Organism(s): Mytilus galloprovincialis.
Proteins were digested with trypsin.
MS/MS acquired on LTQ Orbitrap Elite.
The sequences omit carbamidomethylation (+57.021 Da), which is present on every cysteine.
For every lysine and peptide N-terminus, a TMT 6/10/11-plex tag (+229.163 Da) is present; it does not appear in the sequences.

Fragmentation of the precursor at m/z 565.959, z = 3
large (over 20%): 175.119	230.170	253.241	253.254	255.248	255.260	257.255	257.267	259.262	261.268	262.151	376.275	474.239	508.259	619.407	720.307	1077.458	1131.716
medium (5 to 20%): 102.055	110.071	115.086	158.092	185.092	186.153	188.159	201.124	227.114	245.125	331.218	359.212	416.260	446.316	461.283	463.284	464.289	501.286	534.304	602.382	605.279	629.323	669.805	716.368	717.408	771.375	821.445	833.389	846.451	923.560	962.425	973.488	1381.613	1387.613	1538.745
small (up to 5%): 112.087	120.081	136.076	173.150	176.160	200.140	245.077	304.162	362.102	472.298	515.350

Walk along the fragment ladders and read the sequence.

A neutral mass of 1694.855 Da follows from the precursor at m/z 565.959 with charge 3+.

b series from the N-terminal end, starting value H+ (1.007):
b1 359.212: +358.205 = E with the terminal +229.16
b2 474.239: +115.027 = D
b3 605.279: +131.040 = M
b4 720.307: +115.028 = D
b5 833.389: +113.082 = L/I
b6 962.425: +129.036 = E
b7 1077.458: +115.033 = D
From the last b ion to the whole peptide (MH+, less water): 600.39 = an unassigned stretch

The steps fix EDMDLED{600.39}, where a mass stands for residues that they leave open. Read L as L or I.

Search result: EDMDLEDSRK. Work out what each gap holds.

600.39 Da is SRK[+229.1629], whose residues add up to 600.391.
The peptide's calculated mass is 1694.855 Da.

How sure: 0.99
Explained peaks:
230.17: intact tag
720.31: b4+
619.41: y3+
376.28: y1+
474.24: b2+
1077.46: b7+
602.38: y3-NH3+
846.45: y5-NH3+
331.22: a1+
102.06: imm. E
717.41: y4-NH3+
605.28: b3+
833.39: b5+
962.43: b6+
359.21: b1+
112.09: imm. R-NH3
362.10: internal DMD
515.35: y2-NH3+